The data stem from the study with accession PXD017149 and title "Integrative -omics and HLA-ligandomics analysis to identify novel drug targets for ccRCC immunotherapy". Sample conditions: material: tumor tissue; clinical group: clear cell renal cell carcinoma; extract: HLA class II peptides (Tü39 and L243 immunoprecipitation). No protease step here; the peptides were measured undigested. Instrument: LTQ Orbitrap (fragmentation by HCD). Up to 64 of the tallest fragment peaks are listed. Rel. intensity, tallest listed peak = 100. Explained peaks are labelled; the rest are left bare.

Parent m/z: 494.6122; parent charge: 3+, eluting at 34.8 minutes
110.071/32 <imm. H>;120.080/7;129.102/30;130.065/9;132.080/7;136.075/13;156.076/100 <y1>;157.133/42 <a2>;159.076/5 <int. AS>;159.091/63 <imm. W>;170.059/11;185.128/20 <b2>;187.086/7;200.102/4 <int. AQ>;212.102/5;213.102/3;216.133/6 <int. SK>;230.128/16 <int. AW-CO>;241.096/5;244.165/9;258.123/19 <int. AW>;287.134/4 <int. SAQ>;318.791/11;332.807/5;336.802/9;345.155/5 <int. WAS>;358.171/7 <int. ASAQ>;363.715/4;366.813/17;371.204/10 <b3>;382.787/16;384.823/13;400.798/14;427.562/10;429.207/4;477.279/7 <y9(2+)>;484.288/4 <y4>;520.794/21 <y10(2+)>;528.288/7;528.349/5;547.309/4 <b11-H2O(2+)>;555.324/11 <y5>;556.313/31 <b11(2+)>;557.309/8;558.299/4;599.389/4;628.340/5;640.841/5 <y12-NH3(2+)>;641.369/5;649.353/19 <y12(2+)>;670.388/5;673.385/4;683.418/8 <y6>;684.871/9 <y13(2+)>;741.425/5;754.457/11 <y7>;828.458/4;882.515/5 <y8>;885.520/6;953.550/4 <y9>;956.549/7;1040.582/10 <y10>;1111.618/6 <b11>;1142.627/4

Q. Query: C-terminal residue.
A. Histidine, H.

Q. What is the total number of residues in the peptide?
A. 14 residues.

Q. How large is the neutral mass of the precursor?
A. The m/z less the proton mass (1.00728), all multiplied by 3, is 1480.815 Da.

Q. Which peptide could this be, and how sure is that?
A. LAWASAQAKALSKH (99%)